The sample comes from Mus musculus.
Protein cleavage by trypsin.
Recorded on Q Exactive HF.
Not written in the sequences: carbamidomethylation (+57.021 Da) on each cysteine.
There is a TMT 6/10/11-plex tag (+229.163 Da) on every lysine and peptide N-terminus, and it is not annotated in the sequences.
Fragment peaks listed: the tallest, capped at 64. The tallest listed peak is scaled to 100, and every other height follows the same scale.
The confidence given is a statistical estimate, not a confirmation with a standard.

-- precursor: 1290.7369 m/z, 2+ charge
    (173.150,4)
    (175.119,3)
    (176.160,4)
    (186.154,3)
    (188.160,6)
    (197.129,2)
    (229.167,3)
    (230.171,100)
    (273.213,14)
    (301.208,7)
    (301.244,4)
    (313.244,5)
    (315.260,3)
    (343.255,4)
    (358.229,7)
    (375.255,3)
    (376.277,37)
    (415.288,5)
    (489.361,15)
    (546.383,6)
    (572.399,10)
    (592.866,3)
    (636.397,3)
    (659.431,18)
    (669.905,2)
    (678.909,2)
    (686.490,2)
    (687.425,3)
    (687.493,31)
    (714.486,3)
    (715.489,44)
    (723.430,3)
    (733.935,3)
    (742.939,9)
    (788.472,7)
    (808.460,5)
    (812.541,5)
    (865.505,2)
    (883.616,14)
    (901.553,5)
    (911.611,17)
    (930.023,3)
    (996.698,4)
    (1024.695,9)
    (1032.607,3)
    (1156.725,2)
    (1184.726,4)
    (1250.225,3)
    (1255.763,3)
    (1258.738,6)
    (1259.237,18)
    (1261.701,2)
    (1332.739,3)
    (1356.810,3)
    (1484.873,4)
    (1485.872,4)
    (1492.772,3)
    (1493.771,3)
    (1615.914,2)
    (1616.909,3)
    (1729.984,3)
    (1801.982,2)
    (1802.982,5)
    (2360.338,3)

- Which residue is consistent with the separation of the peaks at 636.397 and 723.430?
  Spacing 87.033 -> serine (S), residue mass 87.032.

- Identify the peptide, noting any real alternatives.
  1. AGKPVICATQMLESM[+15.9949]IK: high

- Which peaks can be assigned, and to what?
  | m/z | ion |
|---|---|
| 230.17 | intact tag |
| 715.49 | b_3 |
| 376.28 | y_1 |
| 687.49 | a_3 |
| 1259.24 | parent-CH4SO++ M+1 |
| 659.43 | y_4-CH4SO |
| 911.61 | b_5 |
| 489.36 | y_2 |
| 273.21 | a_1 |
| 883.62 | a_5 |
| 572.40 | y_3-CH4SO |
| 742.94 | b_10++ |
| 1024.70 | b_6 |
| 301.21 | b_1 |
| 788.47 | y_5-CH4SO |
| 358.23 | b_2 |
| 1258.74 | parent-CH4SO++ |
| 415.29 | internal GK |
| 808.46 | b_11++ |
| 901.55 | y_6-CH4SO |
| 812.54 | b_4 |
| 996.70 | a_6 |
| 1485.87 | b_10 M+1 |
| 1484.87 | b_10 |
| 1184.73 | b_7 |
| 1255.76 | b_8 |
| 723.43 | y_4 |
| 733.94 | b_10-H2O++ |
| 1493.77 | y_11-CH4SO M+1 |
| 1492.77 | y_11-CH4SO |
| 636.40 | y_3 |
| 1332.74 | y_10-CH4SO |
| 1616.91 | b_11 M+1 |
| 1356.81 | b_9 |
| 678.91 | b_9++ |
| 1615.91 | b_11 |
| 1156.73 | a_7 |
| 197.13 | internal PV |
| 1801.98 | y_14-CH4SO |
| 669.91 | b_9-H2O++ |
| 1261.70 | y_9-CH4SO |

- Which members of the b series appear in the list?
  b1, b2, b3, b4, b5, b6, b7, b8, b9, b10 and b11.

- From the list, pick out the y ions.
  y1, y2, y3 and y4.